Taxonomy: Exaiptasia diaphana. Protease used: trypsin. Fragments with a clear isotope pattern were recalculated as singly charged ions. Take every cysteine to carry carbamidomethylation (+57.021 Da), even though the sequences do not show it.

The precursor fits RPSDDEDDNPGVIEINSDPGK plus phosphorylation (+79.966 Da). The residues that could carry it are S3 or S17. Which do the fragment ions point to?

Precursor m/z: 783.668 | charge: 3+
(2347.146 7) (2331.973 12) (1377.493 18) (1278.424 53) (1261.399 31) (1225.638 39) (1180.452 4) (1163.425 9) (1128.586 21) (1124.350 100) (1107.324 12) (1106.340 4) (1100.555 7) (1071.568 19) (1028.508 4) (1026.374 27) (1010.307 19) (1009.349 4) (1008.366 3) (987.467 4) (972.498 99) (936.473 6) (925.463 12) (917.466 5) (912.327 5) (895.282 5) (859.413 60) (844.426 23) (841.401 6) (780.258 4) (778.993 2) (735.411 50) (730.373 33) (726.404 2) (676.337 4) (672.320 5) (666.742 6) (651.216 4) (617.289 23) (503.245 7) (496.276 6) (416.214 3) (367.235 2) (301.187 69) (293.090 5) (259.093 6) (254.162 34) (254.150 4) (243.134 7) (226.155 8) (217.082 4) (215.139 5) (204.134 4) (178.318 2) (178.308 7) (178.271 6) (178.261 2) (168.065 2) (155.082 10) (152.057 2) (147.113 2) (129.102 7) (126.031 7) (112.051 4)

S3 accounts for y8 at 859.413, y9 at 972.498 and b9 at 1124.350, which S17 cannot do. The modification is placed on S3, which gives RPS(+79.97)DDEDDNPGVIEINSDPGK.

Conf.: 99%
Fragment annotation: y1-H2O at 129.10; y1 at 147.11; int(PG) at 155.08; y2 at 204.13; int(IE-CO) at 215.14; int(IE) at 243.13; int(PGV) at 254.15; b2 at 254.16; y3 at 301.19; int(PGVI) at 367.24; y4 at 416.21; int(PGVIE) at 496.28; y5 at 503.25; y6 at 617.29; b5 at 651.22; y7 at 730.37; b6 at 780.26; y8-H2O at 841.40; y8 at 859.41; b7 at 895.28; b8-H3PO4 at 912.33; y9 at 972.50; b8 at 1010.31; b9-H3PO4 at 1026.37; y10 at 1071.57; b9-H2O at 1106.34; b9-NH3 at 1107.32; b9 at 1124.35; y11 at 1128.59; b11-H3PO4 at 1180.45; y12 at 1225.64; b11-NH3 at 1261.40; b11 at 1278.42; b12 at 1377.49